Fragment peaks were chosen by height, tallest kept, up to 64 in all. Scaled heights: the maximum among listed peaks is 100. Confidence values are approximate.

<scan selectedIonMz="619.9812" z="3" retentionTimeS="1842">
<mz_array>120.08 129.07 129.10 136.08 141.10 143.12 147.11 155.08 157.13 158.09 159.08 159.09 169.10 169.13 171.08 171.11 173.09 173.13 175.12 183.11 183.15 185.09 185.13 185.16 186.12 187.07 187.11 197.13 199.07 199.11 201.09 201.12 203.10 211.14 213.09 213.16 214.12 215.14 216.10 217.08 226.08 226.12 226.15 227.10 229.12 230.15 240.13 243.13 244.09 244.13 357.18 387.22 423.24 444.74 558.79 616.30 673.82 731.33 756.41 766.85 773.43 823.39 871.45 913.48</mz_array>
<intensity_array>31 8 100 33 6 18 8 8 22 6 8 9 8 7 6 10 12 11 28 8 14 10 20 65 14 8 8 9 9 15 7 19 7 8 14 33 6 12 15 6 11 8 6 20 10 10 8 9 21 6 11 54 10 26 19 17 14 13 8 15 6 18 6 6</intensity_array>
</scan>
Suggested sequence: IVLADDDLDDGSARINR
Probability: 99%
Alternative assignments: none
Molecular formula: C76H128N24O30 | Bonds covered: 9 of 16 | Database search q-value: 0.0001 | Peptide ends: one end was not made by the enzyme
Peak assignments: 175.12 [y1 +R]; 773.43 [y7]; 387.22 [y7(2+)]; 444.74 [y8(2+) +D]; 558.79 [y10(2+) +LD]; 616.30 [y11(2+) +D]; 673.82 [y12(2+) +D]; 731.33 [y13(2+) +D]; 766.85 [y14(2+) +A]; 823.39 [y15(2+) +L]; 213.16 [b2 +IV]; 158.09 [y1-NH3]; 756.41 [y7-NH3]; 871.45 [y8-NH3]; 185.16 [a2]; 216.10 [internal GSA]

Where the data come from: Sample conditions: organism: Alternaria alternata; material: resting conidia. The digesting enzyme was trypsin. The mass spectrometer used for acquisition was Q Exactive.